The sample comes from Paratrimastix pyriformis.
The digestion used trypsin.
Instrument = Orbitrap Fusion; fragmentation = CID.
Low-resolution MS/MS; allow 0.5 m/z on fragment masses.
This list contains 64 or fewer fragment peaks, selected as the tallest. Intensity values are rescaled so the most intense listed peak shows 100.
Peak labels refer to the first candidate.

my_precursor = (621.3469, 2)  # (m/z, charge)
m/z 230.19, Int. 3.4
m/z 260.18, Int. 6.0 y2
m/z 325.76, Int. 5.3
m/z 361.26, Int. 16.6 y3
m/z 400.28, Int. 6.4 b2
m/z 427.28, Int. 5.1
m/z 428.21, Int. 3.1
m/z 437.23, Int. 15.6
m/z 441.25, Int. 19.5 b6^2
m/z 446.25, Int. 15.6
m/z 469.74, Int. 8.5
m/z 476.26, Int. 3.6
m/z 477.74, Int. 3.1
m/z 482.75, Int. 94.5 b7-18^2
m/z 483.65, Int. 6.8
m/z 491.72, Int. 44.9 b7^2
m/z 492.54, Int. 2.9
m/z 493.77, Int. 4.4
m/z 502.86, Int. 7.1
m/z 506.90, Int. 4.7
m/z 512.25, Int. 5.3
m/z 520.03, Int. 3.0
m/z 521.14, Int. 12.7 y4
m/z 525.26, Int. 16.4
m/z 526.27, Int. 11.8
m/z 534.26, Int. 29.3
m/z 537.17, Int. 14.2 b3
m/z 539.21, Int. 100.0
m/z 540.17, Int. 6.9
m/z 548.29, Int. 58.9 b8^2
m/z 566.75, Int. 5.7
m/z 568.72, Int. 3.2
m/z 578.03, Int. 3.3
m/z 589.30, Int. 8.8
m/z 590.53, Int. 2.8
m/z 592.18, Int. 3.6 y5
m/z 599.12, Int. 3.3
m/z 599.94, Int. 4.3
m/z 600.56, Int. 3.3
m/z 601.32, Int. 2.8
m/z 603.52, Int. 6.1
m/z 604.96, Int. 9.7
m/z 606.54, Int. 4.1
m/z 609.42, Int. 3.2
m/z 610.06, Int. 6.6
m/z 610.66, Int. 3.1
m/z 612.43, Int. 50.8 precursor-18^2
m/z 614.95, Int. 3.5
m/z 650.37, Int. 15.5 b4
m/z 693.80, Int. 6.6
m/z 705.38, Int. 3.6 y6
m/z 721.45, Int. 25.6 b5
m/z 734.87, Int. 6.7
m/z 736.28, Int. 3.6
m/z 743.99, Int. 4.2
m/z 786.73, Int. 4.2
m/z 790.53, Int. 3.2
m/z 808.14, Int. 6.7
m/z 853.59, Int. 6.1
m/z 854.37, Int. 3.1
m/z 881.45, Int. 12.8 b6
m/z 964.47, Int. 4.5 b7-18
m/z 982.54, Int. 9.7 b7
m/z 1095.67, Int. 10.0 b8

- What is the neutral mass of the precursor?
  1240.679 Da. Working: subtract the proton mass 1.00728 from the m/z, then multiply by 2.

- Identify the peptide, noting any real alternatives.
    (tmt)-AVHLAC(cam)TLQ: 0.99

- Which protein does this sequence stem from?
  Flavodoxin-ferredoxin fusion protein (PAPYR_13542, A0ABQ8UFS8), residues 152 to 160.

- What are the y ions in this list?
  y2, y3, y4, y5 and y6.

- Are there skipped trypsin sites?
  Missed sites: 0.